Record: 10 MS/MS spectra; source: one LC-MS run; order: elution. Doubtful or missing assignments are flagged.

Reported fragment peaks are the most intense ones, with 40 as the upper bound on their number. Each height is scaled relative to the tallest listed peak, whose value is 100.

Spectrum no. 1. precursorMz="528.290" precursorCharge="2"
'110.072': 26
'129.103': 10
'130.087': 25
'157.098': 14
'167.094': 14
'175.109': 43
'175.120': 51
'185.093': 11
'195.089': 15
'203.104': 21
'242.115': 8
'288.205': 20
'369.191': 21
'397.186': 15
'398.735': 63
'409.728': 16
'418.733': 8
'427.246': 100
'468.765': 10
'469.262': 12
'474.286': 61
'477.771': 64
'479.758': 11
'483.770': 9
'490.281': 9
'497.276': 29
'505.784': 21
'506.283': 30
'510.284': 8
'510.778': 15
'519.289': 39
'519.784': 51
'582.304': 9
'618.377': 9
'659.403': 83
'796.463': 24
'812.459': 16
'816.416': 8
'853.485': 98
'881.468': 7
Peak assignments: 175.12 y1 | 288.21 y2 | 474.29 y3 | 659.40 y4 | 796.46 y5 | 398.74 y5^2 | 853.49 y6 | 427.25 y6^2 | 477.77 y7^2 | 203.10 b2 | 397.19 b4 | 582.30 b5 | 881.47 b7 | 418.73 y6-NH3^2 | 468.77 y7-H2O^2 | 469.26 y7-NH3^2 | 185.09 b2-H2O | 242.12 b3-H2O | 175.11 a2 | 369.19 a4 | 519.29 precursor-H2O^2 | 519.78 precursor-NH3^2 | 167.09 GH-CO internal | 195.09 GH internal | 110.07 immonium H
Top hit: TTGHK(+57.02)WLR
Match probability: 75%
Other possibilities: other, 25%
Observed mass: 1054.565 Da

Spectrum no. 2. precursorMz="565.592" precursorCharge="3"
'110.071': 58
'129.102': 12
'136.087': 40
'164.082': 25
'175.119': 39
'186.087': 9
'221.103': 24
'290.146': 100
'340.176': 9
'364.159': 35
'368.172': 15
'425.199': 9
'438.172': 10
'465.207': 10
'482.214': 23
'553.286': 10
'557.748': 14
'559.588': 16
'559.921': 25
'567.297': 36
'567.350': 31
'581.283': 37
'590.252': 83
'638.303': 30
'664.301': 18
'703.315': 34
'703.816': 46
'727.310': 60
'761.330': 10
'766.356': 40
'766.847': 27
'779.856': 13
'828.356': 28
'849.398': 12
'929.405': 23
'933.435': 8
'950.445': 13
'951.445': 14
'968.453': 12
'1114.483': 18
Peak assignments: 175.12 y1 | 290.15 y2 | 590.25 y5 | 727.31 y6 | 364.16 y6^2 | 828.36 y7 | 929.41 y8 | 465.21 y8^2 | 1114.48 y10 | 557.75 y10^2 | 664.30 y13^2 | 164.08 b1 | 221.10 b2 | 368.17 b3 | 482.21 b5 | 581.28 b6 | 638.30 b7 | 766.36 b8 | 968.45 b10 | 703.32 b14^2 | 849.40 b9-H2O | 950.45 b10-H2O | 136.09 a1 | 340.18 a3 | 553.29 a6 | 559.59 precursor-H2O^3 | 559.92 precursor-NH3^3 | 186.09 GQ internal | 438.17 HGQD internal | 110.07 immonium H | 703.82 b14^2 13C | 951.45 b10-H2O 13C
Top hit: (+26.02)-HGFGGVGQTTHGQDDR
Match probability: 80%
Other possibilities: other, 20%
Observed mass: 1693.754 Da

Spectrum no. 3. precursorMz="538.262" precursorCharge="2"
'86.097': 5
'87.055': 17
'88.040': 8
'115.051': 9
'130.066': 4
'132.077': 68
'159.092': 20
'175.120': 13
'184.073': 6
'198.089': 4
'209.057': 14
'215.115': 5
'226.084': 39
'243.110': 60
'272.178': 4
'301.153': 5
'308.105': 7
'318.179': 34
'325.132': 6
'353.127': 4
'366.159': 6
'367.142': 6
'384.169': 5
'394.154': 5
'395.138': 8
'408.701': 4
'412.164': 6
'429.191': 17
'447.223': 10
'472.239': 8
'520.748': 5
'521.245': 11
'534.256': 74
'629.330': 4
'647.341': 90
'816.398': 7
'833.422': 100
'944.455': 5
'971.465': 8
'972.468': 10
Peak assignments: 175.12 y1 | 318.18 y2 | 447.22 y3 | 534.26 y4 | 647.34 y5 | 833.42 y6 | 243.11 b2 | 429.19 b3 | 301.15 y2-NH3 | 629.33 y5-H2O | 816.40 y6-NH3 | 408.70 y6-NH3^2 | 944.46 y7-NH3 | 472.24 y7-H2O^2 | 226.08 b2-NH3 | 412.16 b3-NH3 | 87.06 a1 | 215.12 a2 | 86.10 immonium L/I | 159.09 immonium W
Top hit: NQWLSEE(+14.02)R
Match probability: 90%
Calculated mass: 1074.5094 Da
Explained intensity: 72%
Observed mass: 1074.509 Da

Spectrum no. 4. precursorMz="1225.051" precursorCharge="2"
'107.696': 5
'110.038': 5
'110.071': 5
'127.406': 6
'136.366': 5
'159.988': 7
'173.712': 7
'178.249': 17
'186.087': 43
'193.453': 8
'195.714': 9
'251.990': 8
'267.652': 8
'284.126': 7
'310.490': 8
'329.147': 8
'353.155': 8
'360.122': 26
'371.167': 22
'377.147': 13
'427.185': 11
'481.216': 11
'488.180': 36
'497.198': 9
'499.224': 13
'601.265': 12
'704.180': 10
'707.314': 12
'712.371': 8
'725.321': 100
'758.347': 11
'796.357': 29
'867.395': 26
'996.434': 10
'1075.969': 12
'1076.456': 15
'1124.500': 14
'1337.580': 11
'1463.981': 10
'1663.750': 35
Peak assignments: 371.17 y3 | 499.22 y4 | 725.32 y6 | 796.36 y7 | 867.40 y8 | 996.43 y9 | 1124.50 y10 | 1663.75 y15 | 1075.97 y19^2 | 186.09 b2 | 353.16 y3-H2O | 481.22 y4-H2O | 707.31 y6-H2O | 329.15 QEA internal | 360.12 PDM(+15.99) internal | 488.18 PDM(+15.99)Q internal | 110.07 immonium H
Top hit: GQIPDM(+15.99)QPAEEIQEAAPEQHSQ
Match probability: 85%
Other possibilities: other, 15%
Calculated mass: 2448.0863 Da
Explained intensity: 66%
Observed mass: 2448.087 Da

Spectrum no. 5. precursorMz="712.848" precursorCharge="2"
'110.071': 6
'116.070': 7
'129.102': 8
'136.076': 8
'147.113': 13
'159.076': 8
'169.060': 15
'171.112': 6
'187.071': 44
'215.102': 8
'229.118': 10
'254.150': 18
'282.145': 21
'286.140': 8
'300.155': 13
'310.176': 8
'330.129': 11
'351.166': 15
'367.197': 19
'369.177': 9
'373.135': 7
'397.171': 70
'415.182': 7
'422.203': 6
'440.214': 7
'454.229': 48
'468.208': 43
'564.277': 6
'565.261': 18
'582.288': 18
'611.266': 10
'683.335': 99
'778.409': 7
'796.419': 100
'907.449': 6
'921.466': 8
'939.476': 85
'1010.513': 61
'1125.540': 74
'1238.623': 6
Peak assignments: 147.11 y1 | 310.18 y2 | 367.20 y3 | 454.23 y4 | 582.29 y5 | 683.34 y6 | 796.42 y7 | 939.48 y8 | 1010.51 y9 | 1125.54 y10 | 1238.62 y11 | 187.07 b2 | 300.16 b3 | 415.18 b4 | 129.10 y1-H2O | 564.28 y5-H2O | 565.26 y5-NH3 | 778.41 y7-H2O | 921.47 y8-H2O | 169.06 b2-H2O | 282.15 b3-H2O | 397.17 b4-H2O | 468.21 b5-H2O | 611.27 b6-H2O | 159.08 a2 | 171.11 GL internal | 215.10 AE(+14.02) internal | 229.12 LD internal | 286.14 GLD internal | 330.13 DAE(+14.02) internal | 136.08 immonium Y
Top hit: EGLDAE(+14.02)LTQSGYK
Match probability: 90%
Calculated mass: 1423.6831 Da
Explained intensity: 91%
Observed mass: 1423.681 Da

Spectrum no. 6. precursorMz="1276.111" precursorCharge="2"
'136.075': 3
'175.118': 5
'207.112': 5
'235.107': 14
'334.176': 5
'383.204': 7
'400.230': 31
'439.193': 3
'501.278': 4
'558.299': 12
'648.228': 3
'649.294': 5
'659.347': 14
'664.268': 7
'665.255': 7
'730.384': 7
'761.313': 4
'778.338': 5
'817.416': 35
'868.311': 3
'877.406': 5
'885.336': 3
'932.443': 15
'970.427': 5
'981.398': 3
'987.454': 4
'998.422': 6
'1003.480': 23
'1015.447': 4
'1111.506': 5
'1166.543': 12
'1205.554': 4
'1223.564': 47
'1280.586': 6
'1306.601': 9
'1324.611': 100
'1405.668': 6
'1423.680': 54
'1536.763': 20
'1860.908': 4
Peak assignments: 175.12 y1 | 400.23 y3 | 501.28 y4 | 558.30 y5 | 659.35 y6 | 730.38 y7 | 817.42 y8 | 932.44 y9 | 1003.48 y10 | 1166.54 y11 | 1223.56 y12 | 1324.61 y13 | 1423.68 y14 | 1536.76 y15 | 1860.91 y18 | 235.11 b2 | 334.18 b3 | 1015.45 b9 | 383.20 y3-NH3 | 1205.55 y12-H2O | 1306.60 y13-H2O | 1405.67 y14-H2O | 885.34 b8-NH3 | 998.42 b9-NH3 | 1111.51 b10-NH3 | 207.11 a2 | 987.45 a9 | 439.19 NN(-17.03)NL internal | 136.08 immonium Y
Top hit: YAVENNN(-17.03)NLLVTGYADSATGTPQR
Match probability: 30%
Other possibilities: YAVENNNN(-17.03)LLVTGYADSATGTPQR, 30%; YAVENN(-17.03)NNLLVTGYADSATGTPQR, 5%; YAVEN(-17.03)NNNLLVTGYADSATGTPQR, 5%; other, 30%
The fragments leave the site open.
Observed mass: 2550.207 Da

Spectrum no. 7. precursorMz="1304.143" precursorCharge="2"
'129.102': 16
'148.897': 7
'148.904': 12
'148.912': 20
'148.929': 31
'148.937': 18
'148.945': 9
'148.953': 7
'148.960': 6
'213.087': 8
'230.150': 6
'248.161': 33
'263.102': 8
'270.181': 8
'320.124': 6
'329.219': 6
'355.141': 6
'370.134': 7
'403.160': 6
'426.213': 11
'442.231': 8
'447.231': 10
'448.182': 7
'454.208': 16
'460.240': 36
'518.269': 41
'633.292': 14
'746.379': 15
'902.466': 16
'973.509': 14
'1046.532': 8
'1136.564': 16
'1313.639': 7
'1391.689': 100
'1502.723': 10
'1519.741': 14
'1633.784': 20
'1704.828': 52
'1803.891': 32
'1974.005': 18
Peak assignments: 447.23 y4 | 518.27 y5 | 633.29 y6 | 746.38 y7 | 902.47 y9 | 973.51 y10 | 1136.56 y11 | 1391.69 y14 | 1519.74 y15 | 1633.78 y16 | 1704.83 y17 | 1803.89 y18 | 1974.01 y20 | 263.10 b2 | 320.12 b3 | 448.18 b4 | 1313.64 b13 | 1502.72 y15-NH3 | 270.18 VGI internal
Top hit: FN(+0.98)GQSVGIVANQPSAYAGVLDANASR
Match probability: 95%
Calculated mass: 2606.2725 Da
Explained intensity: 60%
Observed mass: 2606.271 Da

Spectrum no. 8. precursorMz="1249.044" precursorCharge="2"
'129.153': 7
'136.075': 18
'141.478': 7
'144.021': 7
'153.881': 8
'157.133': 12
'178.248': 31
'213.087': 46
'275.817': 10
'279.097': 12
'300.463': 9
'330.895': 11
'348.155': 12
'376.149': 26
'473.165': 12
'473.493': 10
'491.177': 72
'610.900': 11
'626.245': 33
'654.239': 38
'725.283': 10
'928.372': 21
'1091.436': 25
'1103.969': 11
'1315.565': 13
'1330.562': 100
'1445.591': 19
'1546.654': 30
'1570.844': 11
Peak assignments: 928.37 y6 | 1091.44 y7 | 1330.56 y10 | 1445.59 y11 | 157.13 a2 | 376.15 PDY internal | 491.18 PDYD internal | 654.24 PDYDY internal | 136.08 immonium Y
Top hit: AIPDYDYITDPAAYYEM(+31.99)YYK
Match probability: 40%
Other possibilities: other, 60%
Observed mass: 2496.073 Da

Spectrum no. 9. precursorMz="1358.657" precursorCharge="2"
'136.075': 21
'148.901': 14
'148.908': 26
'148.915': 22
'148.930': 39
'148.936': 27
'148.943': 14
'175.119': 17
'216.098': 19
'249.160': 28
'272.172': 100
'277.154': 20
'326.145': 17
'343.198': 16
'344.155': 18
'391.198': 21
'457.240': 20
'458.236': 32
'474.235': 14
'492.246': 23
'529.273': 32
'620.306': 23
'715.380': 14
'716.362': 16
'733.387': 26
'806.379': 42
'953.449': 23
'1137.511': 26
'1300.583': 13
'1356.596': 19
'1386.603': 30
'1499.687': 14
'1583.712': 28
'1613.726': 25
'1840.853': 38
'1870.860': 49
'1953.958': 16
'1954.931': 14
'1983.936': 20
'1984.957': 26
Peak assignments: 175.12 y1 | 272.17 y2 | 458.24 y4 | 1499.69 y13 | 1613.73 y14 | 1870.86 y17 | 1983.94 y18 | 277.15 b2 | 391.20 b3 | 492.25 b4 | 620.31 b5 | 733.39 b6 | 474.24 b4-H2O | 715.38 b6-H2O | 716.36 b6-NH3 | 249.16 a2 | 216.10 NT internal | 326.15 NTQ-H2O internal | 343.20 TQL internal | 344.16 NTQ internal | 457.24 INTQ internal | 136.08 immonium Y
Top hit: YINTQLLGTVNFSNWFGGYT(-18.01)GEPR
Match probability: 20%
Other possibilities: YINTQLLGTVNFS(-18.01)NWFGGYTGEPR, 20%; other, 60%
The fragments leave the site open.
Observed mass: 2715.299 Da

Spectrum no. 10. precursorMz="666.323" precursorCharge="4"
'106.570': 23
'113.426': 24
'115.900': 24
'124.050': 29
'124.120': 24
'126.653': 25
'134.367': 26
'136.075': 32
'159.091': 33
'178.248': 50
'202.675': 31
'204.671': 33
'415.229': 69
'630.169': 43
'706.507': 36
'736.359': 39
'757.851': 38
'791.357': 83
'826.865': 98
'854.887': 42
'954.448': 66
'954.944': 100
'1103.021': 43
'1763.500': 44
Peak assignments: 415.23 y4 | 791.36 y13^2 | 826.87 y14^2 | 954.45 y17^2 | 1103.02 y20^2 | 136.08 immonium Y | 954.94 y17^2 13C
Top hit: LDQTPTVAAIAAFQDYLDLYPNGK and a calcium ion in place of two protons (+37.947 Da), position not fixed by the fragments
Match probability: 40%
Other possibilities: other, 60%
Observed mass: 2661.263 Da

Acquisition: Organism: Prevotella intermedia ATCC 25611 = DSM 20706. Experimental condition: strain: ATCC 25611. Digestion enzyme: trypsin. The data come from Orbitrap Fusion Lumos.